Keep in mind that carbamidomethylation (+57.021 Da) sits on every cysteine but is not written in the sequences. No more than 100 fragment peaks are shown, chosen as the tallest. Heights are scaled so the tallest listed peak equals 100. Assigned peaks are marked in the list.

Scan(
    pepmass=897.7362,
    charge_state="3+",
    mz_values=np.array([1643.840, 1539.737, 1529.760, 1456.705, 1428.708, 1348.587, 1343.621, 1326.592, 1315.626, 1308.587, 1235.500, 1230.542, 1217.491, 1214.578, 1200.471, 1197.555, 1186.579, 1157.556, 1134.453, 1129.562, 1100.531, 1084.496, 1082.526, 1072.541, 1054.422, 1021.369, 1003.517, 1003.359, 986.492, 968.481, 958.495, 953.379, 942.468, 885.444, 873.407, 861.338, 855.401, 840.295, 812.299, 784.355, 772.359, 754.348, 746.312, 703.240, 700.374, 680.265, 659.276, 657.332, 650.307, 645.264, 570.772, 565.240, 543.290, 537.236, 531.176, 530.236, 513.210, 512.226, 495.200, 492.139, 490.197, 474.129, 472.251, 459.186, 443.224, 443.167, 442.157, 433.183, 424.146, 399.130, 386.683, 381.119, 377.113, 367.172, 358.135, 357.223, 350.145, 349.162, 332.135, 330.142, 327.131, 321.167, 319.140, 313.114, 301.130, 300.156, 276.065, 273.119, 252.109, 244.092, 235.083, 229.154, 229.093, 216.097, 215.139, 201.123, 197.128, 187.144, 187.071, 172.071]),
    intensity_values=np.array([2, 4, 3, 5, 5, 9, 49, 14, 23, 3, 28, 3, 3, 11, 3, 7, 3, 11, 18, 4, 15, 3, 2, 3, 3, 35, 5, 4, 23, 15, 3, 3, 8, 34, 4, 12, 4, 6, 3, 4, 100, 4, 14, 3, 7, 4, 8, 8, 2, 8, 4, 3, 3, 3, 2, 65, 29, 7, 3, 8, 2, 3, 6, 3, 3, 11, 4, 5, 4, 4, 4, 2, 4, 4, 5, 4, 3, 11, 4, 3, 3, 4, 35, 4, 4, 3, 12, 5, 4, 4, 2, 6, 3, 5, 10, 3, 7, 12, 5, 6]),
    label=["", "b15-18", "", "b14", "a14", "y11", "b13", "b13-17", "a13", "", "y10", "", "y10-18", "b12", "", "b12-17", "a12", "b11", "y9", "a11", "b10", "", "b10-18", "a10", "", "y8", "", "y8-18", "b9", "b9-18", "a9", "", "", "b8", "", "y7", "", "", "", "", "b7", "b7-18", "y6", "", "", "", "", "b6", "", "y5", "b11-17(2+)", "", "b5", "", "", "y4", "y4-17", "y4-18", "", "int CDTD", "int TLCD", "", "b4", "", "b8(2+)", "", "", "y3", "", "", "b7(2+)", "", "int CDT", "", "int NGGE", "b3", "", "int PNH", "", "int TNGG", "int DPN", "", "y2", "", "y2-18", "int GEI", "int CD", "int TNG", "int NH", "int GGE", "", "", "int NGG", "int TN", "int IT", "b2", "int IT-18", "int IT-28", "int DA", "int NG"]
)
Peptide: LSRDANDITNGGEITLCDTDPNHY
Confidence in the match: 99%
Precursor error: -0.4 ppm
Matched intensity: 84%
Bonds covered: 21 of 23
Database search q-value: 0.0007
Source protein: Aspartic protease 3 (asp-3, P55956)
Taxon: Caenorhabditis elegans
Residues whose order the peaks leave open: L1-S2, H23-Y24

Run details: Origin (species): Caenorhabditis elegans. The sample: strain: syp-4::ha(ie29); gfp::cosa-1(meIs8); genotype: HA-tagged SYP-4, GFP-tagged COSA-1; material: meiotic nuclei from germline; time: young adult (48 hours after L1); medium: peptone-enriched nematode growth medium with E. coli OP50; treatment: bait: anti-HA antibody (SYP-4::HA); extract: anti-HA immunoprecipitation, in-gel digestion. The digesting enzyme was chymotrypsin.